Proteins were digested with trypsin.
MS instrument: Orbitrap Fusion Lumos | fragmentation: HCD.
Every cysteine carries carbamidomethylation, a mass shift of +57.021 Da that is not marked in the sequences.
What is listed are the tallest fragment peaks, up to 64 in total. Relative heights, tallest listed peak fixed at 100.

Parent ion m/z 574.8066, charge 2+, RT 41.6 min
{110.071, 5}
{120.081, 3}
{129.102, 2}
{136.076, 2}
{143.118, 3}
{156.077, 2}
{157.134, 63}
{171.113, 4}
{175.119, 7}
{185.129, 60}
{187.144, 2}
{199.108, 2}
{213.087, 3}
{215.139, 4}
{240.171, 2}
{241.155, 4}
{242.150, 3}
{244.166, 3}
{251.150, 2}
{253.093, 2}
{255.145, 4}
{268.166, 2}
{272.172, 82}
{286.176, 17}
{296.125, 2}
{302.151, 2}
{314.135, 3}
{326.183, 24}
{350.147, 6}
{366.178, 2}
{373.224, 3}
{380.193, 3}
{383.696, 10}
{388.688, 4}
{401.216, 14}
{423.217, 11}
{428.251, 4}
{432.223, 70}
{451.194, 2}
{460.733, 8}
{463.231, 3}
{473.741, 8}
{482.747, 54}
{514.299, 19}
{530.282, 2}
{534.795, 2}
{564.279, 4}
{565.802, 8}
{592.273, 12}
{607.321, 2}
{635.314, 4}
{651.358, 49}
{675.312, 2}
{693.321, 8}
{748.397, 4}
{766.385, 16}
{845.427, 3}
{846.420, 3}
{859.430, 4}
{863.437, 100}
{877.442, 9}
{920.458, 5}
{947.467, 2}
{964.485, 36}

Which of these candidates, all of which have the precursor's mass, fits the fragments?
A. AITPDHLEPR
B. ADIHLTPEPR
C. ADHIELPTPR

AITPDHLEPR, labeled A. In terms of matched b and y ions, the counts are 17 for A, 7 for B and 4 for C.

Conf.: firm
Ion assignments:
| m/z | ion |
|---|---|
| 175.119 | y1 |
| 272.172 | y2 |
| 401.216 | y3 |
| 514.299 | y4 |
| 651.358 | y5 |
| 326.183 | y5++ |
| 766.385 | y6 |
| 383.696 | y6++ |
| 863.437 | y7 |
| 432.223 | y7++ |
| 964.485 | y8 |
| 482.747 | y8++ |
| 185.129 | b2 |
| 286.176 | b3 |
| 635.314 | b6 |
| 748.397 | b7 |
| 877.442 | b8 |
| 255.145 | y2-NH3 |
| 845.427 | y7-H2O |
| 423.217 | y7-H2O++ |
| 947.467 | y8-NH3 |
| 473.741 | y8-H2O++ |
| 530.282 | y9-H2O++ |
| 268.166 | b3-H2O |
| 859.430 | b8-H2O |
| 157.134 | a2 |
| 607.321 | a6 |
| 565.802 | precursor-H2O++ |
| 171.113 | internal TP-CO |
| 187.144 | internal IT-CO |
| 199.108 | internal TP |
| 213.087 | internal PD |
| 215.139 | internal IT |
| 251.150 | internal HL |
| 253.093 | internal DH |
| 296.125 | internal TPD-H2O |
| 314.135 | internal TPD |
| 350.147 | internal PDH |
| 366.178 | internal DHL |
| 380.193 | internal HLE |
| 451.194 | internal TPDH |
| 463.231 | internal PDHL |
| 592.273 | internal PDHLE |
| 110.071 | H immonium |